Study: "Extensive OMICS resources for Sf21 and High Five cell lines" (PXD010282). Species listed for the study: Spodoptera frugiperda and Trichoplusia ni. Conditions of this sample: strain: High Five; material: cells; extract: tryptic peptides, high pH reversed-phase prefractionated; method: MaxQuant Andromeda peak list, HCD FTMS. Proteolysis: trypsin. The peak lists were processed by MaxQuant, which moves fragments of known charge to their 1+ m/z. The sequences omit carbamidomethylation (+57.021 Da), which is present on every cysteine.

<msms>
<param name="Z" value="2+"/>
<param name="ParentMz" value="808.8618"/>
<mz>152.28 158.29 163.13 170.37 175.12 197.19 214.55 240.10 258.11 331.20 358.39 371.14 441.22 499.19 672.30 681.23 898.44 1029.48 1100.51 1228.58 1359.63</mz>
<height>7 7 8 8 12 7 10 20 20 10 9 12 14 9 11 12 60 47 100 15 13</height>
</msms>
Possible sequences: {"EQMQAMSQEIHER": "99%"}
PTMs: none
Elemental formula: C64H105N21O24S2
Monoisotopic mass: 1615.7083 Da
Error: +0.5 ppm
Backbone bonds with an ion: 7 of 12
Observed mass: 1615.709 Da
Order not shown by the fragments: E1-Q2, S7-I10, H11-E12
Matched peaks:
1100.51  y9
898.44  y7
1029.48  y8
258.11  b2
240.10  b2-H2O
1228.58  y10
441.22  y3
1359.63  y11
371.14  b3-H2O
175.12  y1